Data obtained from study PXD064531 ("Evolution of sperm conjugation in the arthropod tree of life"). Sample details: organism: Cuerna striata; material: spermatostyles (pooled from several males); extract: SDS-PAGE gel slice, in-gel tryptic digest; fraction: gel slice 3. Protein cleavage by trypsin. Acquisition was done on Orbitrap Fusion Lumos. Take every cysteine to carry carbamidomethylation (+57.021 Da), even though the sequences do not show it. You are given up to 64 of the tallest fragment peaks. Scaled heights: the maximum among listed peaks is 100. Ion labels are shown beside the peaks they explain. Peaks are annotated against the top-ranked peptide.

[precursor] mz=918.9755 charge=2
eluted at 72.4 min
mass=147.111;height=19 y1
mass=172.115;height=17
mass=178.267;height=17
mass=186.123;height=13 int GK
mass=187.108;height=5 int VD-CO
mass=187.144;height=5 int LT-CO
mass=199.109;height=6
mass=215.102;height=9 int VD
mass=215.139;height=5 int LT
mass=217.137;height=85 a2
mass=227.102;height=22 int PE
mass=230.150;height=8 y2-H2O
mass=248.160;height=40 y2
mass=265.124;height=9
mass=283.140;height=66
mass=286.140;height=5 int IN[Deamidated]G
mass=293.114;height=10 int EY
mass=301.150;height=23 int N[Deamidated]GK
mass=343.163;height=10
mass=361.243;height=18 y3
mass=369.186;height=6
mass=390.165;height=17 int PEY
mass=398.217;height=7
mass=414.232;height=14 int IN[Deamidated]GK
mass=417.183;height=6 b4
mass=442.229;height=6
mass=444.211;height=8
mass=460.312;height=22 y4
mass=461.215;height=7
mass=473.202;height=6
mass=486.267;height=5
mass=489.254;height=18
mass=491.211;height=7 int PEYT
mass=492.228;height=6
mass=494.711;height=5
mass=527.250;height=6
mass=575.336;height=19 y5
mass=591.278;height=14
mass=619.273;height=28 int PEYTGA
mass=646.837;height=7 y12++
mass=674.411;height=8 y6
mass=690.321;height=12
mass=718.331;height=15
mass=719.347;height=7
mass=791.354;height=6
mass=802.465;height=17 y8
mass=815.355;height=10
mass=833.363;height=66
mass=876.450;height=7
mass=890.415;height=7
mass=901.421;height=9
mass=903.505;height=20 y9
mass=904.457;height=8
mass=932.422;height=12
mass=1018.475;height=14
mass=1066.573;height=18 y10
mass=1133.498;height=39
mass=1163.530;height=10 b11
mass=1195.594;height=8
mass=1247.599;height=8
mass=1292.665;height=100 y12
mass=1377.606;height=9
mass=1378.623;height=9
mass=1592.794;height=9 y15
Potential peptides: {"MIN[Deamidated]GKPEYTGAVDVLTK": 0.95}
Elemental formula: C81H133N19O27S | Calculated mass: 1835.9339 Da | Intensity explained: 55% | Cleavages seen: 12 of 16 | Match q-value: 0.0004 | Protein match: Mitochondrial 2-oxoglutarate/malate carrier protein (g.40966, A0A1B6FLT0) | Protein positions: 241-257 | Order not fixed by the main ion series: M1-I2, N3-G4, P6-E7, G10-A11